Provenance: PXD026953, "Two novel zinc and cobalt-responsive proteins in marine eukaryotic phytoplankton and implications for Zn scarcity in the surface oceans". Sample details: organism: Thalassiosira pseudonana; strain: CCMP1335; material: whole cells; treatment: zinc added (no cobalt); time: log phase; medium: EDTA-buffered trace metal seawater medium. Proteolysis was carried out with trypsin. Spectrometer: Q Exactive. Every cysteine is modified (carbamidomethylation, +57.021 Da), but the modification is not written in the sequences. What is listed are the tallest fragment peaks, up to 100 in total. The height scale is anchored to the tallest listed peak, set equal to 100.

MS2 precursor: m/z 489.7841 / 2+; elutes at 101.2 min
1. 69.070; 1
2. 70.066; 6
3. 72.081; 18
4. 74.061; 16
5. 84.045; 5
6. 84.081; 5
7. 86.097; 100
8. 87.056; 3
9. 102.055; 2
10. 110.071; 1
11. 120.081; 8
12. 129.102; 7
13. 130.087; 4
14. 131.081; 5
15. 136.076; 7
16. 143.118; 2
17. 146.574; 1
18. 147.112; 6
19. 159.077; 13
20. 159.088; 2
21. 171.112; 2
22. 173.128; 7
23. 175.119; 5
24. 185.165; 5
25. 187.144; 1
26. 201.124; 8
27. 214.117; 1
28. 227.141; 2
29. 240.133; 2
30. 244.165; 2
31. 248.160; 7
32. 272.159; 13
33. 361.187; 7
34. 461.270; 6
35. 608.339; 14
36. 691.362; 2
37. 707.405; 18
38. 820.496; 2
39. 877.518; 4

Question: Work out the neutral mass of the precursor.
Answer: 977.554 Da, i.e. (m/z − 1.00728) × 2.

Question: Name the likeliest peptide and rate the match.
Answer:
  TGIVFNVTK [99%]

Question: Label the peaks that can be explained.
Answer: imm(V) (72.081); a1 (74.061); imm(K-NH3) (84.081); imm(L/I) (86.097); imm(N) (87.056); imm(F) (120.081); y1-H2O (129.102); y1-NH3 (130.087); a2 (131.081); int. GI-CO (143.118); y1 (147.112); b2 (159.077); int. GI (171.112); int. VT-CO (173.128); int. VT (201.124); int. NV (214.117); a3 (244.165); y2 (248.160); b3 (272.159); int. VFN (361.187); y4 (461.270); y5 (608.339); y6 (707.405); y7 (820.496); y8 (877.518)

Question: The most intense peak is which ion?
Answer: It is imm(L/I) at m/z 86.097: the immonium ion of leucine or isoleucine.

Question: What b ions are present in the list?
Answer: b2 and b3.

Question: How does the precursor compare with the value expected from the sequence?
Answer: With a calculated m/z of 489.7846, the error comes to -1.0 ppm.

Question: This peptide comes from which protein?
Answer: RL21, ribosomal protein 21, 60S large ribosomal subunit (RL21, B5YNM6, Thalassiosira pseudonana), residues 61 to 69 (not unique: other genes encoding it, 1).